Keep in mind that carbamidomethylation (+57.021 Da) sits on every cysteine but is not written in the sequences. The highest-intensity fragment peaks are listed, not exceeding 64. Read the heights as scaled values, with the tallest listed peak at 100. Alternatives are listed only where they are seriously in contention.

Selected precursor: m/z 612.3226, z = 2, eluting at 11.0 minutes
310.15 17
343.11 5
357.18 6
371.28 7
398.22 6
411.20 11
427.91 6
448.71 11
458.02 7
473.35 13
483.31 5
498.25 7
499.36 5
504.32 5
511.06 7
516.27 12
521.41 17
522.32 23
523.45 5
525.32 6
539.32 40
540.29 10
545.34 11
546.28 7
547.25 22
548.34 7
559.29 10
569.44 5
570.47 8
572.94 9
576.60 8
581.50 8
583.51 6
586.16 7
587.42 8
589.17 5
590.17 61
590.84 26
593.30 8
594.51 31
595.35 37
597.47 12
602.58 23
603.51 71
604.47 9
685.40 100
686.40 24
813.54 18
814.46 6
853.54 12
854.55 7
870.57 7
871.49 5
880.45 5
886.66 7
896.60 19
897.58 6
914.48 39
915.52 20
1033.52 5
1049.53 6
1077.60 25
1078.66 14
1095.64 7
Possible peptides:
* TIRAGADQTYK (0.99)
Modified residues: none
Formula: C52H86N16O18
Monoisotopic mass: 1222.6306 Da
Precursor error: +0.0 ppm
Intensity explained: 49%
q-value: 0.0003
Taxon: Bacillus subtilis
Order not fixed by the main ion series: T1-R3, A4-G5
Annotated peaks: 310.15 y_2; 371.28 b_3; 411.20 y_3; 499.36 b_5; 522.32 y_4-17; 523.45 y_4-17 13C; 539.32 y_4; 540.29 y_4 13C; 570.47 b_6; 603.51 parent-18^2; 685.40 b_7; 686.40 b_7 13C; 813.54 b_8; 814.46 b_8 13C; 853.54 y_8; 854.55 y_8 13C; 914.48 b_9; 915.52 b_9 13C; 1049.53 a_10; 1077.60 b_10; 1078.66 b_10 13C

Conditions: The sample is from Bacillus subtilis subsp. subtilis str. 168. Recorded for this sample: strain: 168 trp+; material: cells (intracellular proteins); extract: Lys-C digest; method: LTQ Orbitrap Elite, CID. The fragmentation method was CID. Expect fragment mass errors of up to 0.5 m/z.